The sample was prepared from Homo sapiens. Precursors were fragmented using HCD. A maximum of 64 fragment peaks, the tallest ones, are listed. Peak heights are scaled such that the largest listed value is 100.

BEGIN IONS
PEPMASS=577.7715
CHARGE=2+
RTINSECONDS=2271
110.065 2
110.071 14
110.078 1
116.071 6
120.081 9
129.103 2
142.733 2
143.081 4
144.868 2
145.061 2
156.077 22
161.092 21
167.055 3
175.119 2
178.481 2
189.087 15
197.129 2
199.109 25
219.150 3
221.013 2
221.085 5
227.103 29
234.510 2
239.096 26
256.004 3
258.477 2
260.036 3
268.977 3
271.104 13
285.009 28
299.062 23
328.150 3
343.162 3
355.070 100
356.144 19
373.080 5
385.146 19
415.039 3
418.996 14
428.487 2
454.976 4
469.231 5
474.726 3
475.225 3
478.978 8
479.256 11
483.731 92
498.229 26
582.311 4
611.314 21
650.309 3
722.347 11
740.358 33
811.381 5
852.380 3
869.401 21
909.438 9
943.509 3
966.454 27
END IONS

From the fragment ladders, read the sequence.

The precursor, m/z 577.7715 with charge state 2+, has neutral mass 1153.528 Da.

y series from the C-terminal end, starting value H2O + H+ (19.018):
y1 156.077: +137.059 = H
y2 271.104: +115.027 = D
y3 385.146: +114.042 = N
y4 498.229: +113.083 = L/I
y5 611.314: +113.085 = L/I
y6 740.358: +129.044 = E
y7 869.401: +129.043 = E
y8 966.454: +97.053 = P
Between the last y ion and the whole peptide (MH+): 188.08 = a gap that fits G + M, or S + T (order open)

Partial sequence: (188.08 Da)PEELLNDH. Any L could be I.

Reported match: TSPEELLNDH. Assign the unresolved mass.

TS weighs 188.080, for the gap of 188.08.
Calculated mass 1153.525 Da; observed 1153.528 Da.

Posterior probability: 99%
Interpreted peaks: 483.731: y8^2 | 740.358: y6 | 227.103: internal-PE | 966.454: y8 | 498.229: y4 | 199.109: internal-PE-CO | 156.077: y1 | 161.092: a2 | 611.314: y5 | 869.401: y7 | 385.146: y3 | 356.144: internal-PEE | 189.087: b2 | 110.071: imm(H) | 271.104: y2 | 722.347: y6-H2O | 469.231: internal-PEEL | 582.311: internal-PEELL | 475.225: y8-H2O^2 13C | 852.380: y7-NH3 | 474.726: y8-H2O^2 | 343.162: internal-LND